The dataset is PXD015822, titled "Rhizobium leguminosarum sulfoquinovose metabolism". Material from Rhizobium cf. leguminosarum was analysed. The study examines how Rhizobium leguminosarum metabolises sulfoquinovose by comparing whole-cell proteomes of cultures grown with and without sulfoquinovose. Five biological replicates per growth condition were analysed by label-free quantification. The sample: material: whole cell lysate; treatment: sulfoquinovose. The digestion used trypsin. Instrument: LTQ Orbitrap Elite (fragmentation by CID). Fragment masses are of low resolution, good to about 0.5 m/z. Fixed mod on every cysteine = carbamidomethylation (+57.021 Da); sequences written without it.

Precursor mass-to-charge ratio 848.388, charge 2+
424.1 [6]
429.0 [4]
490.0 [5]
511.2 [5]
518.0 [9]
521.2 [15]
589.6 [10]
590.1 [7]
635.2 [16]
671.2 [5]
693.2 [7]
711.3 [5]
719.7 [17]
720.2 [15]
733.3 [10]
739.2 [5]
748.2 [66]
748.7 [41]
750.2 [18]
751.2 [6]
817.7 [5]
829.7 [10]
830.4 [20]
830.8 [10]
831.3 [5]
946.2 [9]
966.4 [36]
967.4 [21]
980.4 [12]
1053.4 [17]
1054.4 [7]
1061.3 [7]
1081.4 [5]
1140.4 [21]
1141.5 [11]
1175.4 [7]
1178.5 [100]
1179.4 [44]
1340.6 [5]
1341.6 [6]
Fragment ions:
424.1,y4+
521.2,y5+
635.2,y6+
750.2,y7+
980.4,y9+
1081.4,y10+
1178.5,y11+
589.6,y11++
1341.6,y12+
671.2,y12++
719.7,y13++
748.2,y14++
518.0,b5+
946.2,b9+
1061.3,b10+
1175.4,b11+
739.2,y14-H2O++
490.0,a5+
751.2,y7+ isotope
1179.4,y11+ isotope
Peptide: AEGPYPTMVDNPGGYK
Probability correct: 99%
Competing matches: nothing close
PTMs: none
Formula: C75H110N18O25S
Calculated mass: 1694.7610 Da
Intensity explained: 58%
Bonds covered: 10 of 15
Observed mass: 1694.761 Da